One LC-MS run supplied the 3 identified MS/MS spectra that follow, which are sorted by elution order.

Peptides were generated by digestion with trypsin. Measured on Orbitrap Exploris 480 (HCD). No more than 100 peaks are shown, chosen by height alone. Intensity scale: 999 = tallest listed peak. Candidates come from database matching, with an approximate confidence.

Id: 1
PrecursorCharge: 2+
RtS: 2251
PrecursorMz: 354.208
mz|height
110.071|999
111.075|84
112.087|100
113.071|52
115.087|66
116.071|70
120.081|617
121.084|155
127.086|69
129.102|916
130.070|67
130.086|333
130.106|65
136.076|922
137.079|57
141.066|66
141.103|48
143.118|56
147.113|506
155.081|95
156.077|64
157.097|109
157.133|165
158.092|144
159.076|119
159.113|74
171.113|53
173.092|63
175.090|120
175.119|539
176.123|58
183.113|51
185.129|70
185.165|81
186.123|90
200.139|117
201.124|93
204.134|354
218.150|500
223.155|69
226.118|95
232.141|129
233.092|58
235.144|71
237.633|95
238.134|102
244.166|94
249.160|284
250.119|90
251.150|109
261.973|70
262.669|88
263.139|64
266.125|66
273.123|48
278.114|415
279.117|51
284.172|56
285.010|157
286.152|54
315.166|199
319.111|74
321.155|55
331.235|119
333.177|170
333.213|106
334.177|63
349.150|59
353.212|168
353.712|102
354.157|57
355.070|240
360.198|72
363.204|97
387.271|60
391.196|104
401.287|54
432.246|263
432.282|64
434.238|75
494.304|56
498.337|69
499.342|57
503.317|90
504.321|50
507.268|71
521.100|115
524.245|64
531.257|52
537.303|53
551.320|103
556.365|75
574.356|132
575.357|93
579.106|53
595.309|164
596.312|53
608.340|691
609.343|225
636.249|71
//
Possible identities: {"VGGYIAK": "firm, 99%"}
Modified residues: none
Explained intensity: 37%
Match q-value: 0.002
Peak identities:
147.11,y_1
218.15,y_2
331.24,y_3
494.30,y_4
551.32,y_5
608.34,y_6
157.10,b_2
130.09,y_1-17
200.14,y_2-18
201.12,y_2-17
129.10,a_2
186.12,a_3
278.11,internal-GGY
334.18,internal-GYI
391.20,internal-GGYI
136.08,Y immonium
130.11,a_2 isotope
137.08,Y immonium isotope
279.12,internal-GGY isotope
609.34,y_6 isotope

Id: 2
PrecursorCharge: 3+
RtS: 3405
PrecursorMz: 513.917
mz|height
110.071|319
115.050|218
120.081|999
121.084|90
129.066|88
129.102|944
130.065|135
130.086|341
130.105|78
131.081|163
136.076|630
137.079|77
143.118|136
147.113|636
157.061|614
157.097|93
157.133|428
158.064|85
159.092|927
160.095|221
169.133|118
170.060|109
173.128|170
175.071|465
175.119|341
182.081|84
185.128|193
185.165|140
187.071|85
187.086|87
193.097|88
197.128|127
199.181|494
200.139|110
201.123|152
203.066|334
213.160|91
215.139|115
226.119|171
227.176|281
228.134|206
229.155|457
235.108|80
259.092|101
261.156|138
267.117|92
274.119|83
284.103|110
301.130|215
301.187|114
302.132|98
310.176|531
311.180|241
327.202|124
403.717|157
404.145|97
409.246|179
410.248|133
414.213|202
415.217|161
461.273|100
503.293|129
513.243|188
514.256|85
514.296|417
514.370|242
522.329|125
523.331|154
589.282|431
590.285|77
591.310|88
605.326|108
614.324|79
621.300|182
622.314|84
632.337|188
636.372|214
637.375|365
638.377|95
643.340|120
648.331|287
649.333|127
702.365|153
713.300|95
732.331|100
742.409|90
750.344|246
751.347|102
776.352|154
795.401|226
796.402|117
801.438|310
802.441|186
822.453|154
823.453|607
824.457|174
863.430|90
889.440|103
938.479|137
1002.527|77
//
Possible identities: {"AIEEYAIEC[+57.0215]SLNK": "firm, 99%"}
Modified residues: carbamidomethylation on C9
Explained intensity: 21%
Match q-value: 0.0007
Peak identities:
147.11,y_1
261.16,y_2
131.08,y_2^2
461.27,y_4
621.30,y_5
750.34,y_6
863.43,y_7
185.13,b_2
129.10,y_1-18
130.09,y_1-17
732.33,y_6-18
157.13,a_2
136.08,Y immonium
130.11,y_1-18 isotope
137.08,Y immonium isotope
751.35,y_6 isotope
Probably mixed in: KANIDTVFGSTLDR (3+, m/z 512.94): y_1 175.12, b_2 200.14, y_5 591.31, b_6 643.34, y_6 648.33, b_7 742.41, y_7 795.40

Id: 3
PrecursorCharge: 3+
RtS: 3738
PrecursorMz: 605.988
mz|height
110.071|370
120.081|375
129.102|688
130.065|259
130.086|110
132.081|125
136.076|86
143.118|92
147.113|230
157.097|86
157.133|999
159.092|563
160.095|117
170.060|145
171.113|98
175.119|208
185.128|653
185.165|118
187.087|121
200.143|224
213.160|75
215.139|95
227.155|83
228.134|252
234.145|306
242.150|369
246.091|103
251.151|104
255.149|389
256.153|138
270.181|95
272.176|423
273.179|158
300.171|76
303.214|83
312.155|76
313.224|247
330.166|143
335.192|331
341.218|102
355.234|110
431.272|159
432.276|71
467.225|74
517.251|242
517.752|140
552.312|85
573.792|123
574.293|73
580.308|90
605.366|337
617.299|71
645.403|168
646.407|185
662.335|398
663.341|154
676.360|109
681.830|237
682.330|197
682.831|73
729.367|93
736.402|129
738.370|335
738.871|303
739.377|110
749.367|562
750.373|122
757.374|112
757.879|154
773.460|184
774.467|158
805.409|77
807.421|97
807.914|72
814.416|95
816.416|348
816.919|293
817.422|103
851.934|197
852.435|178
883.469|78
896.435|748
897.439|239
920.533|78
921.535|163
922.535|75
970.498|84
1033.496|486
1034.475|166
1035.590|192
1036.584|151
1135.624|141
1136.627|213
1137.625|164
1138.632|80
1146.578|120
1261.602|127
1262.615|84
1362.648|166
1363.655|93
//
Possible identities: {"LAGVLTDLHFSPTETSK": "firm, 99%"}
Modified residues: none
Explained intensity: 62%
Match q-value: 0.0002
Peak identities:
147.11,y_1
234.15,y_2
335.19,y_3
662.34,y_6
749.37,y_7
896.44,y_8
1033.50,y_9
517.25,y_9^2
1146.58,y_10
573.79,y_10^2
1261.60,y_11
1362.65,y_12
681.83,y_12^2
738.37,y_13^2
816.42,y_15^2
851.93,y_16^2
185.13,b_2
242.15,b_3
341.22,b_4
129.10,y_1-18
130.09,y_1-17
729.37,y_13-18^2
157.13,a_2
313.22,a_4
157.10,internal-GV
185.17,internal-VL-28
213.16,internal-VL
215.14,internal-LT
228.13,internal-AGV
251.15,internal-LH
270.18,internal-GVL
312.16,internal-LTD-18
330.17,internal-LTD
467.23,internal-TDLH
110.07,H immonium
120.08,F immonium
517.75,y_9^2 isotope
574.29,y_10^2 isotope
663.34,y_6 isotope
682.33,y_12^2 isotope
682.83,y_12^2 2nd isotope
738.87,y_13^2 isotope
739.38,y_13^2 2nd isotope
750.37,y_7 isotope
816.92,y_15^2 isotope
817.42,y_15^2 2nd isotope
852.44,y_16^2 isotope
897.44,y_8 isotope
1262.62,y_11 isotope
1363.66,y_12 isotope